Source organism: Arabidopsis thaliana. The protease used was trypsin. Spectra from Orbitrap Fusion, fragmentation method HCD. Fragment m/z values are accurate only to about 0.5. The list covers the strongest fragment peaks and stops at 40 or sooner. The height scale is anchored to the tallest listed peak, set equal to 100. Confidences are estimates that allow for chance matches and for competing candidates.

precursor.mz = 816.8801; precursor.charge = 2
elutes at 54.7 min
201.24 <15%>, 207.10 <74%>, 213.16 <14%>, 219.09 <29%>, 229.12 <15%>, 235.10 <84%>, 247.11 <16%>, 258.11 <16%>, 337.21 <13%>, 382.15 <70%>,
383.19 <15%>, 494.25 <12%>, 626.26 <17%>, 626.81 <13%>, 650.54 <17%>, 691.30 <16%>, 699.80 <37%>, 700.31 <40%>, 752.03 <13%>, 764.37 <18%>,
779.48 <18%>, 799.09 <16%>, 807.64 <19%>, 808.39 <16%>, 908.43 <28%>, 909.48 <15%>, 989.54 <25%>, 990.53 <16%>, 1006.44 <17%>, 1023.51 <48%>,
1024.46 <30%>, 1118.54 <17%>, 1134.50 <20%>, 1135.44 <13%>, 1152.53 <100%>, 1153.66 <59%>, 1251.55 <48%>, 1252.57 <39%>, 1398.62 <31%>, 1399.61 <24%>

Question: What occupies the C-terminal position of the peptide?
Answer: K = lysine.

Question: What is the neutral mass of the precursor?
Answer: 1631.746 Da. Working: subtract the proton mass 1.00728 from the m/z, then multiply by 2.

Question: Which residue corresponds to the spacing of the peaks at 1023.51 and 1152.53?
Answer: That is a gap of 129.02, so it matches glutamate (E) (residue mass 129.04).

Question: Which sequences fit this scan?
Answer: SFFVEDEERAFEK
Certainty: 99%

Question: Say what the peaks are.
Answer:
| m/z | ion |
|---|---|
| 207.10 | a2 |
| 235.10 | b2 |
| 258.11 | y2-H2O |
| 382.15 | b3 |
| 383.19 | b3 isotope |
| 494.25 | y4 |
| 626.26 | y10 2+ |
| 650.54 | y5 |
| 700.31 | y11 2+ |
| 764.37 | y12-H2O 2+ |
| 779.48 | y6 |
| 807.64 | p-H2O 2+ |
| 908.43 | y7 |
| 909.48 | y7 isotope |
| 1006.44 | y8-NH3 |
| 1023.51 | y8 |
| 1024.46 | y8 isotope |
| 1134.50 | y9-H2O |
| 1152.53 | y9 |
| 1153.66 | y9 isotope |
| 1251.55 | y10 |
| 1252.57 | y10 isotope |
| 1398.62 | y11 |
| 1399.61 | y11 isotope |

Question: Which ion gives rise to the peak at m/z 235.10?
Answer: The signal at m/z 235.10 corresponds to b2, namely the first 2 residues (SF), charge 1+.

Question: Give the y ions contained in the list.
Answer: y4, y5, y6, y7, y8, y9, y10 and y11.

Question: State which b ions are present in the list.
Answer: b2 and b3.